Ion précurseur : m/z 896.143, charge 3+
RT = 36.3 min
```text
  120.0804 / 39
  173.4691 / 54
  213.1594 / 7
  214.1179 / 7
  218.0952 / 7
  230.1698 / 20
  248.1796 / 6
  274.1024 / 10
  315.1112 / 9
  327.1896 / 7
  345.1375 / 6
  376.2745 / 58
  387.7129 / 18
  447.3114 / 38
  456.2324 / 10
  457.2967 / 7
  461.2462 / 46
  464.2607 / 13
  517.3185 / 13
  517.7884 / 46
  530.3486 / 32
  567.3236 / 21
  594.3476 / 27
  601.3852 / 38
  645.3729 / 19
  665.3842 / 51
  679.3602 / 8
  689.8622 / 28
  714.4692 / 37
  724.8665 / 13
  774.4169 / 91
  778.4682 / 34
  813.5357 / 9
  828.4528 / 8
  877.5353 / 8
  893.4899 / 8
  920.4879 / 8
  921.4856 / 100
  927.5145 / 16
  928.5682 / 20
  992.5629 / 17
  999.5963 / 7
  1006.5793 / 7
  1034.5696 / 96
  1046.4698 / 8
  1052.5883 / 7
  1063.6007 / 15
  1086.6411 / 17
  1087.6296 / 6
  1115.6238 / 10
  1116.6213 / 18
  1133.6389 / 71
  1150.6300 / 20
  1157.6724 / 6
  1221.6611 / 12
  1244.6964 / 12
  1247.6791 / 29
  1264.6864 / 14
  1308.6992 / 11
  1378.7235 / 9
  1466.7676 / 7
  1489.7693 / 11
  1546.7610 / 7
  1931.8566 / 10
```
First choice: [+229.1629]-STVQEFLVNMSASADVLAM[+15.9949]AK[+229.1629]
How sure: almost certain
Mods: a TMT 6/10/11-plex tag on the N-terminus, oxidation on M19 and a TMT 6/10/11-plex tag on K21
Bond coverage: 18 of 20
From protein: Cytochrome b-c1 complex subunit Rieske, mitochondrial (CTHT_0036520, G0S7E0)
Residues: 91-111
Protein's organism: Chaetomium thermophilum
Precursor neutral mass: 2685.407 Da
Fragment annotation: y1 376.2745 | y2 447.3114 | y3 594.3476 | y4 665.3842 | y5 778.4682 | y6 877.5353 | y7 992.5629 | y8 1063.6007 | y9 1150.6300 | y10 1221.6611 | y11 1308.6992 | b3 517.3185 | b4 645.3729 | b5 774.4169 | b6 921.4856 | b7 1034.5696 | b8 1133.6389 | b9 1247.6791 | b10 1378.7235 | y3-64 530.3486 | y4-64 601.3852 | y5-64 714.4692 | y6-64 813.5357 | y7-64 928.5682 | y8-64 999.5963 | y10-64 1157.6724 | y11-64 1244.6964 | b8-18 1115.6238 | b8-17 1116.6213 | a6 893.4899 | a7 1006.5793 | internal LV 213.1594 | internal VN 214.1179 | internal SAD 274.1024 | internal ASAD 345.1375 | immonium F 120.0804 | intact tag 230.1698

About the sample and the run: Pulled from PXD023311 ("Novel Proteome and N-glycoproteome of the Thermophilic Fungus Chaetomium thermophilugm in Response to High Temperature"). The origin of the sample is Thermochaetoides thermophila. Conditions of this sample: strain: CGMCC 3.17990; material: mycelium; medium: CCM medium; time: 3 days growth; temperature: 30, 50 and 55 °C mixed in one TMT set; fraction: 4. The sample was digested using trypsin. Fragment spectra were generated by HCD and measured on Q Exactive Plus.